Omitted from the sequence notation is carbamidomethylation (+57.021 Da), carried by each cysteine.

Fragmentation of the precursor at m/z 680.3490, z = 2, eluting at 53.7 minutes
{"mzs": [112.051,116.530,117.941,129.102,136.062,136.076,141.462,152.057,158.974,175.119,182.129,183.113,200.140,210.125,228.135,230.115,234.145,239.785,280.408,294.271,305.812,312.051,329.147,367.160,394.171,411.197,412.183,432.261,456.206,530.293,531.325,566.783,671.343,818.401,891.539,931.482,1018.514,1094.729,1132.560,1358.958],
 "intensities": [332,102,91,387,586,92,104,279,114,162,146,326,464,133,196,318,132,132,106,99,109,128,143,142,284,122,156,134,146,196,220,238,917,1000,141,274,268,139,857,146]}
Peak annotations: {"y1": 175.119, "y3": 432.261, "y4": 531.325, "y7": 818.401, "y8": 931.482, "y9": 1018.514, "y10": 1132.560, "y10++": 566.783, "b2": 228.135, "b2-H2O": 210.125, "b4-H2O": 411.197, "b4-NH3": 412.183, "a2": 200.140, "prec-H2O++": 671.343}
Top candidate: QVNSLGDDVKER (0.99)
Share of listed intensity explained: 51%
Bonds covered: 7 of 11
Observed mass: 1358.683 Da
Residues the ladder does not order: Q1-V2, G6-D8, K10-E11

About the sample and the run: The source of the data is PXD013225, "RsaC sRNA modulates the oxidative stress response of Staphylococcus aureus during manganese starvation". The biological material was derived from Staphylococcus aureus. Sample details: material: cytoplasmic proteins; method: label-free nanoLC-MS/MS. Digested with trypsin.